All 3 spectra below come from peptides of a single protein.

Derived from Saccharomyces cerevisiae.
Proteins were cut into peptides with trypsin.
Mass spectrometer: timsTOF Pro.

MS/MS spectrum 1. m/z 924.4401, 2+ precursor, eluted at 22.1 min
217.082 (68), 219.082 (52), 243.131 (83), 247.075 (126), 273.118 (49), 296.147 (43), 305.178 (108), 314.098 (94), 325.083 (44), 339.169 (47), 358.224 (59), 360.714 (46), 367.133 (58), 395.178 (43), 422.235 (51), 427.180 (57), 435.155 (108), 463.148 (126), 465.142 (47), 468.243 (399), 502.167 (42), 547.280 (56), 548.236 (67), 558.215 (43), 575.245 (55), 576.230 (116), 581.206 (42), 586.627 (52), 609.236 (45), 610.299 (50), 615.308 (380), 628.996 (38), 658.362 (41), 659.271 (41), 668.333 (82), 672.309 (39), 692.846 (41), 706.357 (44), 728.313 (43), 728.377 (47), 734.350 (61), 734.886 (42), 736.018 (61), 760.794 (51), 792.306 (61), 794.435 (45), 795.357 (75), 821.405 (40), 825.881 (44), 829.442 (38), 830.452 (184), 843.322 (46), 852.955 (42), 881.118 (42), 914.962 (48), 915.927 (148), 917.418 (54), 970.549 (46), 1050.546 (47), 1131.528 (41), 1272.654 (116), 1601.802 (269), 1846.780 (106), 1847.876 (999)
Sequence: MDSELTDNLTIFYTGK
Confidence: secure, 99%
Assigned peaks:
- 1847.876: prec
- 468.243: y4
- 615.308: y5
- 1601.802: y14
- 915.927: prec-NH3 2+
- 463.148: b4
- 247.075: b2
- 576.230: b5
- 1272.654: y11
- 435.155: a4
- 305.178: y3
- 548.236: a5
- 792.306: b7
- 219.082: a2
- 558.215: b5-H2O
- 659.271: b6-H2O
- 829.442: y7

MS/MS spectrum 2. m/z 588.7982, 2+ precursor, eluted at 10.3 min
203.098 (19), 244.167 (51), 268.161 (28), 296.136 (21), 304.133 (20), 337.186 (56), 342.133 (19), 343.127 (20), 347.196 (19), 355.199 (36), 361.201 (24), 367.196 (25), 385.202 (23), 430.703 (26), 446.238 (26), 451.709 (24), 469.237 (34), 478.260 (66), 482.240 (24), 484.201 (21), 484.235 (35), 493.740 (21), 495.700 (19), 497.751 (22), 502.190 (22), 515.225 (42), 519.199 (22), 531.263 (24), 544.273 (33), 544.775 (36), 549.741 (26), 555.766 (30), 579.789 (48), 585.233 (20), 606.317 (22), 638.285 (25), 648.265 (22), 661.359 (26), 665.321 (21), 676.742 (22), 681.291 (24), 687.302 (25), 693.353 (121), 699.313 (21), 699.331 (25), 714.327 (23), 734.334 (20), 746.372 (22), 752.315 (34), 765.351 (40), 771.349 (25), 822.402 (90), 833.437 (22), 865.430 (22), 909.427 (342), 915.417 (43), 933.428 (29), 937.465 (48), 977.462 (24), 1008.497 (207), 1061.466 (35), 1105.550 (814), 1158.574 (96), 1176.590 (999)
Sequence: APVSESQSFPK
Confidence: secure, 99%
Assigned peaks:
- 1176.590: prec
- 1105.550: y10
- 909.427: y8
- 1008.497: y9
- 693.353: y6
- 822.402: y7
- 478.260: y4
- 337.186: b4-H2O
- 244.167: y2
- 579.789: prec-H2O 2+
- 915.417: b9-H2O
- 355.199: b4
- 544.775: y10-NH3 2+
- 484.235: b5
- 544.273: y10-H2O 2+
- 933.428: b9
- 268.161: b3
- 699.331: b7
- 606.317: y5

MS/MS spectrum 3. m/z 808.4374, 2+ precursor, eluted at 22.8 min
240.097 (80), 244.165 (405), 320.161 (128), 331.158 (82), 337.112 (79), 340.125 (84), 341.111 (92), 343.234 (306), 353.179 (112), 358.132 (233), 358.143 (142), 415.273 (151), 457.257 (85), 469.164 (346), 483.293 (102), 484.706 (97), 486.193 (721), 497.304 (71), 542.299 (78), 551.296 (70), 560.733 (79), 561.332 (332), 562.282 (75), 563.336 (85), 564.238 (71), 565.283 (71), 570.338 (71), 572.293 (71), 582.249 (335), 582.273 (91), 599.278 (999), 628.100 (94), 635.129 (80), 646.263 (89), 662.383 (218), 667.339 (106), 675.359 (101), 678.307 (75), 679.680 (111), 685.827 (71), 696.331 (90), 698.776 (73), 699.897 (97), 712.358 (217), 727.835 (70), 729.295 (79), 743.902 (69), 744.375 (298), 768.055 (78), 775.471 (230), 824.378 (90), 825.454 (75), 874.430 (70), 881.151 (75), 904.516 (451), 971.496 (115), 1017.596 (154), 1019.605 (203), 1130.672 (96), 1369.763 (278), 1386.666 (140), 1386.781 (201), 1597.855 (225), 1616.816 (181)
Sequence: DNQQLIELTFAVPK
Confidence: secure, 99%
Assigned peaks:
- 599.278: b5
- 486.193: b4
- 904.516: y8
- 244.165: y2
- 469.164: b4-NH3
- 582.249: b5-NH3
- 561.332: y5
- 343.234: y3
- 1369.763: y12-NH3
- 358.132: b3
- 775.471: y7
- 662.383: y6
- 712.358: b6
- 1386.781: y12
- 1017.596: y9
- 320.161: int. TFA
- 483.293: int. QQLI
- 1130.672: y10
- 341.111: b3-NH3
- 824.378: b7-NH3
- 340.125: b3-H2O

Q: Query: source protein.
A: Sphingoid long chain base kinase 4 (LCB4, Q12246).

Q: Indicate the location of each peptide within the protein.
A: APVSESQSFPK (126-136), DNQQLIELTFAVPK (165-178), MDSELTDNLTIFYTGK (499-514).

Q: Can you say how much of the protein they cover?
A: 7% of the sequence (41 out of 624 residues).